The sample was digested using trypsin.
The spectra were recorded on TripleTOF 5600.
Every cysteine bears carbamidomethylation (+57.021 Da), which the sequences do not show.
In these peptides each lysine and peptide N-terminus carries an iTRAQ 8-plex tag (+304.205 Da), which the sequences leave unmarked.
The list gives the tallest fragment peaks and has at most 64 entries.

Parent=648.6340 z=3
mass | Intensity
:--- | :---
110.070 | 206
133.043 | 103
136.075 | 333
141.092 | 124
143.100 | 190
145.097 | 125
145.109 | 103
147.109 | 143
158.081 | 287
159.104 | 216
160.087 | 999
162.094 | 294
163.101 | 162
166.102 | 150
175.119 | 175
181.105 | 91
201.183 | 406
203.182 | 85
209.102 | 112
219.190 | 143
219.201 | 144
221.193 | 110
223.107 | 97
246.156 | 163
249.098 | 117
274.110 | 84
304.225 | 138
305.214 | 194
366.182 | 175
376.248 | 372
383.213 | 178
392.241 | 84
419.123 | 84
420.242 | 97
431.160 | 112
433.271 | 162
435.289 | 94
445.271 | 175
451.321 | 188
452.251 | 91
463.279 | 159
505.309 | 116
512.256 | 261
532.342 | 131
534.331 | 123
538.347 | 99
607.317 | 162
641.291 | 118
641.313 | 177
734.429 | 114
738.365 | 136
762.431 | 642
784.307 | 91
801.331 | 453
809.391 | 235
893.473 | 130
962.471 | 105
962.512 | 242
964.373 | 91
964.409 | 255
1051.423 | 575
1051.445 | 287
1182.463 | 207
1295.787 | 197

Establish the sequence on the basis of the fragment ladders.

The uncharged mass of the precursor at m/z 648.6340 (3+) is 1942.880 Da.

y ladder, read from the C-terminal end, beginning with water plus a proton (19.018):
y1 175.119: +156.101 = R
y2 246.156: +71.037 = A
y3 383.213: +137.057 = H
y4 512.256: +129.043 = E
y5 641.291: +129.035 = E
y6 801.331: +160.040 = C(+57.02)
y8 1051.423: +250.092 = a gap that could be S + Y
y9 1182.463: +131.040 = M
What remains between the final y ion and the whole peptide (MH+)? 761.42 = an open gap

Series: b; read from: N-terminus; start: a proton (1.007):
b1 376.248: +375.241 = A with the terminal +304.21
b2 463.279: +87.031 = S
b(n) 762.431: +299.152 = a gap that could be L/I + W
b(n) 893.473: +131.042 = M

Putting the steps together: AS<299.152>M<250.092>CEEHAR. This is not a full sequence.

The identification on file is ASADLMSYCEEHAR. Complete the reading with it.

299.152 = ADL (calculated 299.148)
250.092 = SY (calculated 250.095)
Peptide mass: 1942.882 Da (calculated).

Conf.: 99%
Annotation: 110.07 = imm. H, 133.04 = imm. C(cam), 136.08 = imm. Y, 175.12 = y1, 246.16 = y2, 305.21 = tag ion, 366.18 = y3-NH3, 376.25 = b1, 383.21 = y3, 419.12 = internal CEE, 435.29 = a2, 445.27 = b2-H2O, 463.28 = b2, 512.26 = y4, 641.29 = y5, 734.43 = a5, 762.43 = b5, 784.31 = y6-NH3, 801.33 = y6, 893.47 = b6, 1051.42 = y8, 1182.46 = y9